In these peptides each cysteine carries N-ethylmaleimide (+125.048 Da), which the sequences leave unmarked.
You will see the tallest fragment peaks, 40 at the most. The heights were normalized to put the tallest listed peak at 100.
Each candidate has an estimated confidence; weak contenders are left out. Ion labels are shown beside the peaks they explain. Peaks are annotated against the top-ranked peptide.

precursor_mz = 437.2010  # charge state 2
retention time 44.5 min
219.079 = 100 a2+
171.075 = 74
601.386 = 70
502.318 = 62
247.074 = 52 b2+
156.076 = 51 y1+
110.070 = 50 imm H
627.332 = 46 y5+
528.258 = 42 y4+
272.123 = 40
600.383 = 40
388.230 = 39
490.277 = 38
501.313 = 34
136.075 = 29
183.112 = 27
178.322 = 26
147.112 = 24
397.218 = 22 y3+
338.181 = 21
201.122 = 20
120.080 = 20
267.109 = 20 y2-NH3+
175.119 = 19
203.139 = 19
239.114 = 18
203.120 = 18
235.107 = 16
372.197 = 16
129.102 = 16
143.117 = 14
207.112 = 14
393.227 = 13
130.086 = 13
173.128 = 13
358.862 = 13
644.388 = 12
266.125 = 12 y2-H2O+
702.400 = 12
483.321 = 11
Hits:
- DMVMLQH - 0.95
PTMs: none
Monoisotopic mass: 872.3884 Da
Mass error: -1.1 ppm
Bonds covered: 4 of 6
Termini: one end was not made by the enzyme

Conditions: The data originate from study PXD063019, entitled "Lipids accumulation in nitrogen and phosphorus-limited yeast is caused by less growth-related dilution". Organisms in this study: Yarrowia lipolytica and Rhodotorula toruloides. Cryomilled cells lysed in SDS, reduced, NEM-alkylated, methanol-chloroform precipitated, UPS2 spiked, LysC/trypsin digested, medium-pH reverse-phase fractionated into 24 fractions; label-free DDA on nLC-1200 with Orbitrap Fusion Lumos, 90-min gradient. Peptides were generated by digestion with trypsin. Fragment ions were generated by HCD.